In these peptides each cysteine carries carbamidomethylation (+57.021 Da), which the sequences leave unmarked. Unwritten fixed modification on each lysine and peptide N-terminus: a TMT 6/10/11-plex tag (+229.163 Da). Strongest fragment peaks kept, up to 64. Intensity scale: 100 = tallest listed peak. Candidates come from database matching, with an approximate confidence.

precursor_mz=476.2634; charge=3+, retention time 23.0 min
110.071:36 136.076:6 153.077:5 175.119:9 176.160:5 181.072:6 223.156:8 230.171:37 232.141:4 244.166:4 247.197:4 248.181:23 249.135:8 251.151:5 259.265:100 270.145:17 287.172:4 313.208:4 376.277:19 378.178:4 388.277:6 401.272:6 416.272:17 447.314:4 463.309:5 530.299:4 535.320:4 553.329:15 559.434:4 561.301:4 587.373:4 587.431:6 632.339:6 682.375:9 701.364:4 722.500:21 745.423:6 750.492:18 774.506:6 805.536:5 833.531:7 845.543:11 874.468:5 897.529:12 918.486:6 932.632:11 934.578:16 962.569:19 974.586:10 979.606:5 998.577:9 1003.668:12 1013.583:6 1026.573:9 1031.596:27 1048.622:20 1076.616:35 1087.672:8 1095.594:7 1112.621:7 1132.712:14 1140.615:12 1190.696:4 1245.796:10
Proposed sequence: SVHELAGTLDR
Confidence: 90%
Modifications: only the fixed ones
Precursor mass error: -6.7 ppm
Matched intensity: 21%
Bond coverage: 6 of 10
Measured neutral mass: 1425.768 Da
Explained peaks:
110.071  Imm-H
175.119  y1
230.171  intact tag
388.277  a2
416.272  b2
535.320  b3-H2O
553.329  b3
561.301  y5
632.339  y6
682.375  b4
745.423  y7
874.468  y8

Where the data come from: The specimen is from Bacillus subtilis PY79. Conditions of this sample: strain: PY79; material: mature spores; extract: high pH reversed-phase peptide fraction; fraction: 3. The proteins were cleaved with trypsin. Instrument used: Orbitrap Fusion.